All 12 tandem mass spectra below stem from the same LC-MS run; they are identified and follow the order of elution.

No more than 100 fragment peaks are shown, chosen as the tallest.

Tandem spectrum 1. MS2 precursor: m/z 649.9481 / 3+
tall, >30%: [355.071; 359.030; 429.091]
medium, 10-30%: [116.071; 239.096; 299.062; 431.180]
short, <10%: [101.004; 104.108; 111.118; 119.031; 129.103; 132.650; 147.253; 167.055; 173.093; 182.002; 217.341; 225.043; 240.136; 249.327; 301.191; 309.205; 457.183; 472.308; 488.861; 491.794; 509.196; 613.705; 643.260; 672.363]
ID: RC[Carbamidomethyl]NPDSNSANC[Carbamidomethyl]LEEKGP
Posterior probability: 90%
Ion assignments: {"y1": 116.071, "y2": 173.093, "y3": 301.191, "y6": 672.363, "b3": 431.180, "b5": 643.260, "b8-H2O++": 457.183}

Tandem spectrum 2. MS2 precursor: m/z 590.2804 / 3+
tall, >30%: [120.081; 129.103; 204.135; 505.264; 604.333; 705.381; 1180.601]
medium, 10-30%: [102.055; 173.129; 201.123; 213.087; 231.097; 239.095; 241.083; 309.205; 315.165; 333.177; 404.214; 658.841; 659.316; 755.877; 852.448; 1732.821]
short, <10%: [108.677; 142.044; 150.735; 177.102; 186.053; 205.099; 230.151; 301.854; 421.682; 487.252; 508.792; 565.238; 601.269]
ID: EETKENEGFTVTAEGK
Posterior probability: 99%
Ion assignments: {"y2": 204.135, "y3": 333.177, "y4": 404.214, "y5": 505.264, "y6": 604.333, "y7": 705.381, "y8": 852.448, "y14++": 755.877, "y1-H2O": 129.103, "y3-H2O": 315.165, "y5-H2O": 487.252, "b2-H2O": 241.083, "b7-H2O++": 421.682, "a1": 102.055, "a2": 231.097, "internal TV-CO": 173.129, "internal GF-CO": 177.102, "internal TV": 201.123, "internal GF": 205.099, "internal TK": 230.151, "imm F": 120.081}

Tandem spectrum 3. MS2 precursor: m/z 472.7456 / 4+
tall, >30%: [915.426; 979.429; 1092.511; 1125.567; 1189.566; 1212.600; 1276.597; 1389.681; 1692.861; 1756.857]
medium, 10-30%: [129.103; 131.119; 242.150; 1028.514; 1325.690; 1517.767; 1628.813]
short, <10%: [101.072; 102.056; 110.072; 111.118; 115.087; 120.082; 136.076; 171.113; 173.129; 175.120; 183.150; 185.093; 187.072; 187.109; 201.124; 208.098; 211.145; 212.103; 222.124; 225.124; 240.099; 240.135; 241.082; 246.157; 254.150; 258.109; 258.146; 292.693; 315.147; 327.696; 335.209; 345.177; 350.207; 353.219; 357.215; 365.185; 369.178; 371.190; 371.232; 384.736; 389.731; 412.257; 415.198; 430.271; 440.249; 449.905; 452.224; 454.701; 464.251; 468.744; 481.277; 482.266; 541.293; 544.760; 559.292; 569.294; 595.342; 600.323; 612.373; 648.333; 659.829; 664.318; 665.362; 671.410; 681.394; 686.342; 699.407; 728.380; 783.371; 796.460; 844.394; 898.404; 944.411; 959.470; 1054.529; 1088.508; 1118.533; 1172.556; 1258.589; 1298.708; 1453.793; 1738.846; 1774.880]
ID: LQEKLSPLGEEM[Oxidation]RDRA
Posterior probability: 99%
Ion assignments: {"y2": 246.157, "y5": 664.318, "y8": 979.429, "y9": 1092.511, "y10": 1189.566, "y11": 1276.597, "y12": 1389.681, "y13": 1517.767, "y15": 1774.880, "b2": 242.150, "b3": 371.190, "b5": 612.373, "b6": 699.407, "b6++": 350.207, "b7": 796.460, "b12++": 686.342, "y5-CH4SO": 600.323, "y8-CH4SO": 915.426, "y9-CH4SO": 1028.514, "y10-CH4SO": 1125.567, "y11-CH4SO": 1212.600, "y11-H2O": 1258.589, "y12-CH4SO": 1325.690, "y14-H2O": 1628.813, "y15-H2O": 1756.857, "b2-NH3": 225.124, "b4-H2O": 481.277, "b4-NH3": 482.266, "b5-NH3": 595.342, "b6-H2O": 681.394, "b7-H2O++": 389.731, "a6": 671.410, "internal LG": 171.113, "internal LS-CO": 173.129, "internal PL-CO": 183.150, "internal SP": 185.093, "internal GE": 187.072, "internal LS": 201.124, "internal PL": 211.145, "internal QE-H2O": 240.099, "internal EK-H2O": 240.135, "internal QE": 258.109, "internal EK": 258.146, "internal EKL-H2O": 353.219, "internal EKL": 371.232, "imm Q": 101.072, "imm E": 102.056}

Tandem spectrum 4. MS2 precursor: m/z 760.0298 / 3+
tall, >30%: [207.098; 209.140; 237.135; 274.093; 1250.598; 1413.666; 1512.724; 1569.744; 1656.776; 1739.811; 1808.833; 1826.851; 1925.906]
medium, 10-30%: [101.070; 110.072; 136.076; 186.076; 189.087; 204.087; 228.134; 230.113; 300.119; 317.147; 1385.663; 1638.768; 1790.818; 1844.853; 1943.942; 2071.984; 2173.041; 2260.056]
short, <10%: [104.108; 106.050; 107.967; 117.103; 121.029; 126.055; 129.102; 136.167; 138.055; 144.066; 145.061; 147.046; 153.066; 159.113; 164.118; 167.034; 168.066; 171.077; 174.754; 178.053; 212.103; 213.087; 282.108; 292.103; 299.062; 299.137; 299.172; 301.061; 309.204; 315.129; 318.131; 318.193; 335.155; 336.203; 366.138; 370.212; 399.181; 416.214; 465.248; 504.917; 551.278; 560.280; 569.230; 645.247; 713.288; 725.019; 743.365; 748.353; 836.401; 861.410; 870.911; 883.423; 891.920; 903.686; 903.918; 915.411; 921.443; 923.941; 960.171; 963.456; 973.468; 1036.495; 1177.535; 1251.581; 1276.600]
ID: HVVEGNREPTMYVGSTSVQTS
Posterior probability: 99%
Ion assignments: {"y1": 106.050, "y2": 207.098, "y3": 335.155, "b2": 237.135, "b3": 336.203, "b4": 465.248, "b8": 921.443, "b10++": 560.280, "b11": 1250.598, "b12": 1413.666, "b13": 1512.724, "b14": 1569.744, "b15": 1656.776, "b17": 1844.853, "b18": 1943.942, "b19": 2071.984, "b19++": 1036.495, "b20": 2173.041, "y2-H2O": 189.087, "y3-H2O": 317.147, "y3-NH3": 318.131, "y4-H2O": 416.214, "y8-H2O": 748.353, "b3-H2O": 318.193, "b10-H2O++": 551.278, "b15-H2O": 1638.768, "b16-H2O": 1739.811, "b16-NH3++": 870.911, "b17-H2O": 1826.851, "b18-H2O": 1925.906, "b18-H2O++": 963.456, "a2": 209.140, "a12": 1385.663, "internal GS": 145.061, "internal QT-H2O": 212.103, "internal VQ": 228.134, "internal QT": 230.113, "imm Q": 101.070, "imm H": 110.072, "imm Y": 136.076}

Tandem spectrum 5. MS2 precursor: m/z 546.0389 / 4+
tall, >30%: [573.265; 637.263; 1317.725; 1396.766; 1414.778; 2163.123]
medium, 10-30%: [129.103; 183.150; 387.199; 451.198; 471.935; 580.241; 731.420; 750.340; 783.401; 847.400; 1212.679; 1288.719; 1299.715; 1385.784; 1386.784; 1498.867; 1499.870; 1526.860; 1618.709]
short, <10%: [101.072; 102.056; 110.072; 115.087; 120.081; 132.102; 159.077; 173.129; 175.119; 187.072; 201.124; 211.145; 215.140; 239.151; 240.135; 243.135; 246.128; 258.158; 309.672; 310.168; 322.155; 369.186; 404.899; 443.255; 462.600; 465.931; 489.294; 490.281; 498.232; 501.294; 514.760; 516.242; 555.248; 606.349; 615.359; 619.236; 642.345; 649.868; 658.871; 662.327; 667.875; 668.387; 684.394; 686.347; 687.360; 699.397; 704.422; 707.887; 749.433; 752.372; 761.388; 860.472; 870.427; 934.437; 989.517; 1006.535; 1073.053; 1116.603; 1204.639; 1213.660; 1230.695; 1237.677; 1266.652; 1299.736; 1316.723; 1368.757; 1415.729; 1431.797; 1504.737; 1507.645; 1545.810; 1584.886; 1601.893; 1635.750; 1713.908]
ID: QKLHELQEKLSPLGEEM[Oxidation]R
Posterior probability: 99%
Ion assignments: {"y1": 175.119, "y2": 322.155, "y3": 451.198, "y4": 580.241, "y5": 637.263, "y6": 750.340, "y7": 847.400, "y8": 934.437, "y13": 1545.810, "b6": 749.433, "b8": 1006.535, "b11++": 667.875, "b12": 1431.797, "b14": 1601.893, "y2-CH4SO": 258.158, "y3-CH4SO": 387.199, "y4-CH4SO": 516.242, "y5-CH4SO": 573.265, "y6-CH4SO": 686.347, "y7-CH4SO": 783.401, "b2-H2O": 239.151, "b2-NH3": 240.135, "b4-H2O": 489.294, "b4-NH3": 490.281, "b5-H2O++": 309.672, "b5-NH3++": 310.168, "b6-H2O": 731.420, "b7-NH3": 860.472, "b10-NH3": 1230.695, "b10-H2O++": 615.359, "b11-H2O": 1316.723, "b11-NH3": 1317.725, "b11-H2O++": 658.871, "b12-NH3": 1414.778, "b12-NH3++": 707.887, "b13-H2O": 1526.860, "b14-NH3": 1584.886, "b15-NH3": 1713.908, "a1": 101.072, "internal GE-CO": 159.077, "internal LS-CO": 173.129, "internal PL-CO": 183.150, "internal GE": 187.072, "internal LS": 201.124, "internal PL": 211.145, "internal EL-CO": 215.140, "internal EL": 243.135, "imm E": 102.056, "imm H": 110.072}

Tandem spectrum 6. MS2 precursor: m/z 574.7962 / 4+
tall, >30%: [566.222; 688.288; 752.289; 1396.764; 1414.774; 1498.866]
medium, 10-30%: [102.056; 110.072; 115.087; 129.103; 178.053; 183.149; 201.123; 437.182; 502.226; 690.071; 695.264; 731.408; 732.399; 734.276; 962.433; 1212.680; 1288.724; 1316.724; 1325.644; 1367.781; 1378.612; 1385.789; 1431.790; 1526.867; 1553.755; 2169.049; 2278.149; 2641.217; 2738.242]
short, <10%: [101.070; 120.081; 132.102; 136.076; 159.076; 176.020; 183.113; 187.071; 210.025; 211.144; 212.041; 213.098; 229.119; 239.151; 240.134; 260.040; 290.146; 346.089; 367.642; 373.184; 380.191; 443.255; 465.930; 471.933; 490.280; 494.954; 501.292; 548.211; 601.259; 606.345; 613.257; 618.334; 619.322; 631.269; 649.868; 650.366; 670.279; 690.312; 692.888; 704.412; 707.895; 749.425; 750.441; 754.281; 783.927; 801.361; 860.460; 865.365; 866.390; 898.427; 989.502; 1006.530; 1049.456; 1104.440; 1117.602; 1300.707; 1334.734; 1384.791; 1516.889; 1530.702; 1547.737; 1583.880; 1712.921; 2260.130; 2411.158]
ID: QKLHELQEKLSPLGEEM[Oxidation]RD
Posterior probability: 99%
Ion assignments: {"y2": 290.146, "y3": 437.182, "y4": 566.222, "y5": 695.264, "y6": 752.289, "y7": 865.365, "y8": 962.433, "y9": 1049.456, "y13": 1547.737, "b6": 749.425, "b8": 1006.530, "b11": 1334.734, "b12": 1431.790, "y3-CH4SO": 373.184, "y4-CH4SO": 502.226, "y4-H2O": 548.211, "y5-CH4SO": 631.269, "y6-CH4SO": 688.288, "y6-H2O": 734.276, "y6-H2O++": 367.642, "y8-CH4SO": 898.427, "y13-NH3": 1530.702, "b2-H2O": 239.151, "b2-NH3": 240.134, "b4-NH3": 490.280, "b5-H2O": 618.334, "b5-NH3": 619.322, "b6-NH3": 732.399, "b7-NH3": 860.460, "b8-NH3": 989.502, "b9-NH3": 1117.602, "b11-H2O": 1316.724, "b12-NH3": 1414.774, "b12-NH3++": 707.895, "b13-H2O": 1526.867, "b14-H2O": 1583.880, "b15-H2O": 1712.921, "a1": 101.070, "internal LHE": 380.191, "imm E": 102.056, "imm H": 110.072}

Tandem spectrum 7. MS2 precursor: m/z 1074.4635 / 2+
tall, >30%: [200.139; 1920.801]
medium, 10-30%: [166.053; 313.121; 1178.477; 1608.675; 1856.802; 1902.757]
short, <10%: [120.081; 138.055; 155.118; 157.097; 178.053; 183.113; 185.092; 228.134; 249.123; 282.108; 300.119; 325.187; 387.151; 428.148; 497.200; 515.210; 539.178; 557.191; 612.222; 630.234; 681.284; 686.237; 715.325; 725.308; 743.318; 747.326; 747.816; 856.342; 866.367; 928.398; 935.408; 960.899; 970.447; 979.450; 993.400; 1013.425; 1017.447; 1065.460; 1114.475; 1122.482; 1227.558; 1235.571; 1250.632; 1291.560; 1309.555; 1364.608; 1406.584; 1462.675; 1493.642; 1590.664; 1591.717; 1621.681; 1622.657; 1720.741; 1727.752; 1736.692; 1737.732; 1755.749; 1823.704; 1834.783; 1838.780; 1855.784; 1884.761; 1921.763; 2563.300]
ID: NLPSDSQDLGQHGLEEDFM[Oxidation]
Posterior probability: 99%
Ion assignments: {"y1": 166.053, "y2": 313.121, "y3": 428.148, "y4": 557.191, "y5": 686.237, "y7": 856.342, "y8": 993.400, "y10": 1178.477, "y11": 1291.560, "y12": 1406.584, "y14": 1621.681, "y15": 1736.692, "y17": 1920.801, "y17++": 960.899, "y18++": 1017.447, "b2": 228.134, "b3": 325.187, "b9": 970.447, "b14": 1462.675, "b15": 1591.717, "y2-CH4SO": 249.123, "y4-H2O": 539.178, "y10-CH4SO": 1114.475, "y11-CH4SO": 1227.558, "y17-CH4SO": 1856.802, "y17-H2O": 1902.757, "b7-NH3": 725.308, "a2": 200.139, "parent-H2O++": 1065.460, "internal PS-CO": 157.097, "internal PS": 185.092, "internal PSD-H2O": 282.108, "internal PSD": 300.119, "internal PSDS": 387.151, "internal PSDSQ": 515.210, "internal PSDSQD": 630.234, "imm F": 120.081}

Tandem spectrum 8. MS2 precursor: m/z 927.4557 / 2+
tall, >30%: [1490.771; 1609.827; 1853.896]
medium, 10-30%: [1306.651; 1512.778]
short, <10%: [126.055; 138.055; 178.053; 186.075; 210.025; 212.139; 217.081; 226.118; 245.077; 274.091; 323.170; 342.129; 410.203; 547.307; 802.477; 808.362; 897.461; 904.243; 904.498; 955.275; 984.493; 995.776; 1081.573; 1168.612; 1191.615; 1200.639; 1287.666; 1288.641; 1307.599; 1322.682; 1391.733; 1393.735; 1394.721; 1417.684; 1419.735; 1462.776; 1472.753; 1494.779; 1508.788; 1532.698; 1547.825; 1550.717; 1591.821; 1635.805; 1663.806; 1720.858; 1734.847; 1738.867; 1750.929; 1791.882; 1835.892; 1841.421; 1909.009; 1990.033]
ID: DEPPQSPWDRVKDLAT
Posterior probability: 99%
Ion assignments: {"y5": 547.307, "y7": 802.477, "y10": 1200.639, "y11": 1287.666, "y13": 1512.778, "y14": 1609.827, "y15": 1738.867, "b2": 245.077, "b3": 342.129, "b11": 1307.599, "b13": 1550.717, "b14": 1663.806, "b15": 1734.847, "y13-H2O": 1494.779, "y14-H2O": 1591.821, "y15-H2O": 1720.858, "b12-H2O": 1417.684, "b13-H2O": 1532.698, "a2": 217.081, "a14": 1635.805, "parent": 1853.896, "internal PQ": 226.118, "internal PPQ": 323.170, "internal PPQS": 410.203}

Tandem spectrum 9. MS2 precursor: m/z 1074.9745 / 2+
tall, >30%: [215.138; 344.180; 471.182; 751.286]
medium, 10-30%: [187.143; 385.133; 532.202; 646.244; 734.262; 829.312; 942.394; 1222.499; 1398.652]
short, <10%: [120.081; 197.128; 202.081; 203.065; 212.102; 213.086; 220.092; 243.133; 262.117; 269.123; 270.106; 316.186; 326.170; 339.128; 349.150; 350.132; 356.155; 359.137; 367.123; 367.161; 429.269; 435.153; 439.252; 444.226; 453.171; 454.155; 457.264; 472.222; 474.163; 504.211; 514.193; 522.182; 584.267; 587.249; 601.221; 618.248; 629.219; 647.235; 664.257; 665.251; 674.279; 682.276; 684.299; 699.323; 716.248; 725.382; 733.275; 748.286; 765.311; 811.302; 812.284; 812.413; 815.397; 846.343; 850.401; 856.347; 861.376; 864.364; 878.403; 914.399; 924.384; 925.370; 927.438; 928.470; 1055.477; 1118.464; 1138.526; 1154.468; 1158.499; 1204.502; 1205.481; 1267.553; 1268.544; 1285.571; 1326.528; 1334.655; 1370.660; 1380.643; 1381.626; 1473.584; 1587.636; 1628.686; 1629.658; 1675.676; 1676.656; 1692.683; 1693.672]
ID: TLEIPGNSDPNM[Oxidation]IPDGDFNS
Posterior probability: 99%
Ion assignments: {"y2": 220.092, "y3": 367.161, "y7": 751.286, "y8": 864.364, "y11": 1222.499, "y16": 1692.683, "b2": 215.138, "b3": 344.180, "b4": 457.264, "b7": 725.382, "b8": 812.413, "b9": 927.438, "b11": 1138.526, "b12": 1285.571, "b13": 1398.652, "y2-H2O": 202.081, "y2-NH3": 203.065, "y3-H2O": 349.150, "y3-NH3": 350.132, "y5-NH3": 522.182, "y7-H2O": 733.275, "y7-NH3": 734.262, "y11-CH4SO": 1158.499, "y11-NH3": 1205.481, "y16-CH4SO": 1628.686, "b2-H2O": 197.128, "b3-H2O": 326.170, "b4-H2O": 439.252, "b12-H2O": 1267.553, "b12-NH3": 1268.544, "b13-CH4SO": 1334.655, "b13-H2O": 1380.643, "b13-NH3": 1381.626, "a2": 187.143, "a3": 316.186, "a4": 429.269, "a13": 1370.660, "internal PN": 212.102, "internal DP": 213.086, "internal LE": 243.133, "internal FN": 262.117, "internal PGN": 269.123, "internal PDG": 270.106, "internal PGNS": 356.155, "internal PNM[Oxidation]": 359.137, "internal PDGD": 385.133, "internal DGDF": 435.153, "internal PGNSD": 471.182, "internal PNM[Oxidation]I": 472.222, "internal DPNM[Oxidation]": 474.163, "internal PDGDF": 532.202, "internal PDGDFN": 646.244, "internal PNM[Oxidation]IPD": 684.299, "imm F": 120.081, "y16 isotope": 1693.672}

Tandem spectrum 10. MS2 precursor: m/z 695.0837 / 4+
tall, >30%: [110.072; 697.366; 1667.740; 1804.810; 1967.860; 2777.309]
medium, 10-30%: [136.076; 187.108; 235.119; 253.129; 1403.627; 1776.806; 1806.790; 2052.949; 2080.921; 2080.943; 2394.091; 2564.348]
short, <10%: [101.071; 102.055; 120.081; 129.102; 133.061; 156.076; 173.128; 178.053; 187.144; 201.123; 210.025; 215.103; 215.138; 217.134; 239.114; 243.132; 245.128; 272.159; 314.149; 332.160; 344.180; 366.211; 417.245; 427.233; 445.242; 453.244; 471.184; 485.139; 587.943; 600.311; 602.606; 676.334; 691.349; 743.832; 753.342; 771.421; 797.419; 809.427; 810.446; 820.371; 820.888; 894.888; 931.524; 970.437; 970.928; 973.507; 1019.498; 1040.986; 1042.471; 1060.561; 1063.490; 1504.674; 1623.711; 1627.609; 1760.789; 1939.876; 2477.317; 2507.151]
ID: [Gln->pyro-Glu]-QDRFFTREPQDTYHYLPFSLPH
Posterior probability: 99%
Ion assignments: {"y1": 156.076, "y2": 253.129, "y3": 366.211, "y4": 453.244, "y5": 600.311, "y6": 697.366, "y7": 810.446, "y8": 973.507, "b8": 1063.490, "b11": 1403.627, "b12": 1504.674, "b13": 1667.740, "b14": 1804.810, "b15": 1967.860, "b16": 2080.943, "b16++": 1040.986, "y2-H2O": 235.119, "b12-H2O++": 743.832, "b19-H2O": 2394.091, "b20-H2O": 2507.151, "a14": 1776.806, "a15": 1939.876, "a16": 2052.949, "parent": 2777.309, "internal SL-CO": 173.128, "internal SL": 201.123, "internal PF-CO": 217.134, "internal PF": 245.128, "internal PFS-H2O": 314.149, "internal PFS": 332.160, "internal LPFS": 445.242, "imm Q": 101.071, "imm E": 102.055, "imm H": 110.072, "imm F": 120.081, "imm Y": 136.076}

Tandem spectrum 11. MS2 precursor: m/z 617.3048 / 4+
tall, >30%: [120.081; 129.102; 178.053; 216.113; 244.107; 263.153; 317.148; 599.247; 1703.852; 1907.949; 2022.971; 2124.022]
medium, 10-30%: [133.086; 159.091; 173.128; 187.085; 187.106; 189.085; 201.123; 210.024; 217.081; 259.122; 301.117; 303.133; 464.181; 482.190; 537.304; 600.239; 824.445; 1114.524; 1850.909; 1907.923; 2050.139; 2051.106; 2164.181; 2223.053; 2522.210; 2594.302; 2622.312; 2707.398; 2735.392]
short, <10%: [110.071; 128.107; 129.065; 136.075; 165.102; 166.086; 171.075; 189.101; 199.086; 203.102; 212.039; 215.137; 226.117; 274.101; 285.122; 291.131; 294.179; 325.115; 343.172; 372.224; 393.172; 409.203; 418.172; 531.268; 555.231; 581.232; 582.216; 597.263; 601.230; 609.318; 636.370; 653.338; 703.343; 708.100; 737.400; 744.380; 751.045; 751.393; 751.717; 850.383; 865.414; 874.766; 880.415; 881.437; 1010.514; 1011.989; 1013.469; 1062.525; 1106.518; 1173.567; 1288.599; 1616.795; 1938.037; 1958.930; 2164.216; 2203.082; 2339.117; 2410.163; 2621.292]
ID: GWVTDGFSSLKDYWSTVKDKF
Posterior probability: 99%
Ion assignments: {"y1": 166.086, "y2": 294.179, "y3": 409.203, "y4": 537.304, "y5": 636.370, "y7": 824.445, "y8": 1010.514, "y10": 1288.599, "y14": 1703.852, "y15": 1850.909, "y16": 1907.949, "y17": 2022.971, "y17++": 1011.989, "y18": 2124.022, "y18++": 1062.525, "y19": 2223.053, "b2": 244.107, "b3": 343.172, "b8": 850.383, "a2": 216.113, "internal TDG": 274.101, "internal KDK": 372.224, "imm F": 120.081, "imm Y": 136.075, "imm W": 159.091}

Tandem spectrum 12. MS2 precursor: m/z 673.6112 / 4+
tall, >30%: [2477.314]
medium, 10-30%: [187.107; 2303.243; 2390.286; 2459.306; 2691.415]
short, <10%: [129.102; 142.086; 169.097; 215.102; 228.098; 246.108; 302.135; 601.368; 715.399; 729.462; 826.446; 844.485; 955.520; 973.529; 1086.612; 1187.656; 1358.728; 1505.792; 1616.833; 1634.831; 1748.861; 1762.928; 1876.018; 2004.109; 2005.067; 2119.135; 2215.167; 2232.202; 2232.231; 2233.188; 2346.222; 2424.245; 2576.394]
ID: DVSSALDKLKEFGNTLEDKARELI
Posterior probability: 99%
Ion assignments: {"y5": 601.368, "y6": 729.462, "y7": 844.485, "y8": 973.529, "y9": 1086.612, "y10": 1187.656, "y12": 1358.728, "y13": 1505.792, "y14": 1634.831, "y15": 1762.928, "y16": 1876.018, "y17": 2004.109, "y18": 2119.135, "y19": 2232.231, "y20": 2303.243, "y21": 2390.286, "y22": 2477.314, "y22+++": 826.446, "y23": 2576.394, "b2": 215.102, "b3": 302.135, "y8-H2O": 955.520, "y14-H2O": 1616.833, "y19-NH3": 2215.167, "y22-H2O": 2459.306, "a2": 187.107, "parent": 2691.415, "internal SSA-H2O": 228.098, "internal SSA": 246.108}

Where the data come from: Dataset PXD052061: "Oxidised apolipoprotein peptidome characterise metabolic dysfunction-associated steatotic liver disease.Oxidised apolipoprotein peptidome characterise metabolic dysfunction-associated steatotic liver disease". In terms of species, the sample is from Homo sapiens. The sample: material: serum. Protease treatment was omitted before the peptides were measured. The measurements were made on Q Exactive.